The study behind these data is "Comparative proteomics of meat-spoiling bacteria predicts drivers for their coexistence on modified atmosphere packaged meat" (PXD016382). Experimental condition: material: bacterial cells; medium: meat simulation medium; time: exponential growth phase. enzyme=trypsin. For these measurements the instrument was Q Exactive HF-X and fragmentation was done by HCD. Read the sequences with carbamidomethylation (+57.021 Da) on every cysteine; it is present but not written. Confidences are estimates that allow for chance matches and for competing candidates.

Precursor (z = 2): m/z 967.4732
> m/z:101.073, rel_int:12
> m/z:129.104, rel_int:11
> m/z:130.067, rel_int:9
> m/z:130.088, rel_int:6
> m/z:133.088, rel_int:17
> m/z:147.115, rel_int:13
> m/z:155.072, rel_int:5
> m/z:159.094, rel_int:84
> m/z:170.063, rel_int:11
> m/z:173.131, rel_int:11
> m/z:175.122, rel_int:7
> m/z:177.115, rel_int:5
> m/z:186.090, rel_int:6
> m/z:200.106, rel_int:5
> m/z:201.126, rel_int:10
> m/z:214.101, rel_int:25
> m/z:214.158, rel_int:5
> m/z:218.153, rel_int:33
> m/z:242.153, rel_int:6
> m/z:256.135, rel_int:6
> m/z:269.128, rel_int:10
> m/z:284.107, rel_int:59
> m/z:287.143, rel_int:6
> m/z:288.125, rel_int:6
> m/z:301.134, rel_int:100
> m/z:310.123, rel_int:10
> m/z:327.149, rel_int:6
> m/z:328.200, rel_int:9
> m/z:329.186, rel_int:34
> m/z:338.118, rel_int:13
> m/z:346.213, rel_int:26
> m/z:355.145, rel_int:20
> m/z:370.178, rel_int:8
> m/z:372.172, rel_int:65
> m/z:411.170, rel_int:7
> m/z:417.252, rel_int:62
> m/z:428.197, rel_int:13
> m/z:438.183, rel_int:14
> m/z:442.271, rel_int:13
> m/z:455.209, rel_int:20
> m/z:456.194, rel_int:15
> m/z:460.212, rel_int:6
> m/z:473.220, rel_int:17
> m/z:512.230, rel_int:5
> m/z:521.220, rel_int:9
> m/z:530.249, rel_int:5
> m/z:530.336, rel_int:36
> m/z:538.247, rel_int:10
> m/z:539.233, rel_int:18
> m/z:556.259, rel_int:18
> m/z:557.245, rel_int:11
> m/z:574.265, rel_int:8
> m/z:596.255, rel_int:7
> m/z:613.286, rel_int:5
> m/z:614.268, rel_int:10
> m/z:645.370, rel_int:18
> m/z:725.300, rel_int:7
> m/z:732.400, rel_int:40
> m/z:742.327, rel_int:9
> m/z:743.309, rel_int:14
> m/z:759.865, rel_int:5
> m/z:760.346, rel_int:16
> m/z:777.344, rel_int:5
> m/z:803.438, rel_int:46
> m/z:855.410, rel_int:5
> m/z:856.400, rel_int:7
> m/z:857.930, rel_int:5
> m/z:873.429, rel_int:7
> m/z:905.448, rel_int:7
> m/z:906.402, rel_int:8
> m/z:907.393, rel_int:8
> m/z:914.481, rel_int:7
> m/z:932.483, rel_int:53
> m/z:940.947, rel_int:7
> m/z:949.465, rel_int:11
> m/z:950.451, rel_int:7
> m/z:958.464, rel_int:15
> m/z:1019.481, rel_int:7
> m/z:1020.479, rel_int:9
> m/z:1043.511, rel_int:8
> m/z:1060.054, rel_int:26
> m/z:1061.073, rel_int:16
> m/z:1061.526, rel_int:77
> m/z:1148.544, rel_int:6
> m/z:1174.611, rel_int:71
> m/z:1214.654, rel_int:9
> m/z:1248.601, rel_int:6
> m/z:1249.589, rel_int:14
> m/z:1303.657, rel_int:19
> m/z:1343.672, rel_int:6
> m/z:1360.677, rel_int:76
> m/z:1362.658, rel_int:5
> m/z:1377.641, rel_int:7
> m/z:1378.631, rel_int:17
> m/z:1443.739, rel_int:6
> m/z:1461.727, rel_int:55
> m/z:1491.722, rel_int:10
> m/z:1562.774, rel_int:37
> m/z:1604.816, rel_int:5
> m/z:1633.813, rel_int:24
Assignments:
147.115 → y1 +K
218.153 → y2 +A
346.213 → y3 +Q
417.252 → y4 +A
530.336 → y5 +I
645.370 → y6 +D
732.400 → y7 +S
803.438 → y8 +A
932.483 → y9 +E
1061.526 → y10 +E
1174.611 → y11 +L
1303.657 → y12 +E
1360.677 → y13 +G
1461.727 → y14 +T
1562.774 → y15 +T
1633.813 → y16 +A
301.134 → b2 +WN
372.172 → b3 +A
473.220 → b4 +T
574.265 → b5 +T
873.429 → b8 +GEL
129.104 → y1-18
130.088 → y1-17
201.126 → y2-17
328.200 → y3-18
329.186 → y3-17
1043.511 → y10-18
284.107 → b2-17
355.145 → b3-17
455.209 → b4-18
456.194 → b4-17
556.259 → b5-18
557.245 → b5-17
613.286 → b6-18
614.268 → b6-17
742.327 → b7-18
743.309 → b7-17
855.410 → b8-18
856.400 → b8-17
958.464 → precursor-18^2+
186.090 → internal NA
200.106 → internal AQ
288.125 → internal TGE
101.073 → Q immonium
159.094 → W immonium
Best hit: WNATTGELEEASDIAQAK [near certain]
PTMs: none
Elemental formula: C82H128N22O32
Calculated monoisotopic mass: 1932.9065 Da
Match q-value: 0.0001
Neutral mass: 1932.932 Da
Order taken from the database: W1-N2
Likely co-fragmented peptide: TVQLLETQLEEEQTDR [z=2] - y1 175.122, b4 442.271, y6 777.344, y8 1019.481, y11 1377.641